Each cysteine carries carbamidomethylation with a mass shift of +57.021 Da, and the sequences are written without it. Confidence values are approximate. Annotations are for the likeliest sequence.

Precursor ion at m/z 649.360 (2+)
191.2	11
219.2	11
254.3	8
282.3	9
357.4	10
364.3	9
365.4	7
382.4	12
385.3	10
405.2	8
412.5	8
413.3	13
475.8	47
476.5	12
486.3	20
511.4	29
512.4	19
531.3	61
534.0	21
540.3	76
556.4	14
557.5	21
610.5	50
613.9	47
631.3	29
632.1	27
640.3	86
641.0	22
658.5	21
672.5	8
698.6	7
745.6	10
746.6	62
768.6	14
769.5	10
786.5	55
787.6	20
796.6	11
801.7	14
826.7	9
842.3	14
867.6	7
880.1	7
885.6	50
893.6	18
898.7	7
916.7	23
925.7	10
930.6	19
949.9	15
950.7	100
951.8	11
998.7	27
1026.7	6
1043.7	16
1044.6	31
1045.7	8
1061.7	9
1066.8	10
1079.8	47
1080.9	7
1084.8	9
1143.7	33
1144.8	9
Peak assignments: y8 at 950.7, precursor-H2O 2+ at 640.3, y9 2+ at 540.3, y6 at 746.6, y5 at 610.5, y9 at 1079.8, y8 2+ at 475.8, y10 2+ at 613.9, b10 at 1143.7, b9 at 1044.6, y4 at 511.4, b8 at 916.7, y7 at 893.6, y3 at 382.4, a2 at 191.2, y8 isotope at 951.8, b2 at 219.2, y3-H2O at 364.3, b10 isotope at 1144.8, y9-H2O at 1061.7, b4 at 405.2, y2 at 254.3, b9 isotope at 1045.7, b8-H2O at 898.7, y9 isotope at 1080.9, b9-H2O at 1026.7
Matches:
- AFEGFK[Label:13C(6)15N(2)]VEQVK[Label:13C(6)15N(2)], 0.99
Molecular formula: C48[13C]12H92N10[15N]4O17
Cleavages seen: 10 of 10
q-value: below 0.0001
Protein: 2,3-bisphosphoglycerate-independent phosphoglycerate mutase (gpmI, P64269)
Taxon: Staphylococcus aureus
Residues the ladder does not order: none

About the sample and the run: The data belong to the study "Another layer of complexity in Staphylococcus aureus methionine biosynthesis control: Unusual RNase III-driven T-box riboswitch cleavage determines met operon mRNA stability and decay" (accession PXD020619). The biological source of the sample is Staphylococcus aureus subsp. aureus str. Newman. The sample: strain: Newman; material: cells; medium: chemically defined medium without methionine; treatment: methionine addition after methionine deprivation; dose: 10 mM methionine. Enzymatic digestion was performed using trypsin. Fragment m/z values are accurate only to about 0.5.